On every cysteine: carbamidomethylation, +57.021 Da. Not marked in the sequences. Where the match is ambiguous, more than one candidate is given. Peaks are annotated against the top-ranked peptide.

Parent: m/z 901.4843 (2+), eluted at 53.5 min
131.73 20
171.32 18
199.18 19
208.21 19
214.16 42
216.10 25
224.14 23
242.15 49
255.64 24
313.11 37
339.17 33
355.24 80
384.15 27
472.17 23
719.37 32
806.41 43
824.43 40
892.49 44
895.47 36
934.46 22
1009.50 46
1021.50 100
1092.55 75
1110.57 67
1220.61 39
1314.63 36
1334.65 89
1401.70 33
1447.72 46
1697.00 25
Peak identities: 214.16 a2 | 216.10 internal SQ | 224.14 b2-H2O | 242.15 b2 | 355.24 b3 | 719.37 y7 | 806.41 y8 | 892.49 prec-H2O²⁺ | 934.46 y9 | 1021.50 y10 | 1092.55 y11 | 1220.61 y12 | 1334.65 y13 | 1447.72 y14
Possible identities:
#1 QLLINQASQSGTGDLTR (0.99)
Modifications: none | Theoretical neutral mass: 1800.9330 Da | Precursor mass error: +11.7 ppm | Bonds covered: 9 of 16 | Precursor neutral mass: 1800.954 Da

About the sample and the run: The proteins underwent trypsin digestion. The instrument in this experiment was Orbitrap Fusion Lumos; ions were fragmented by HCD.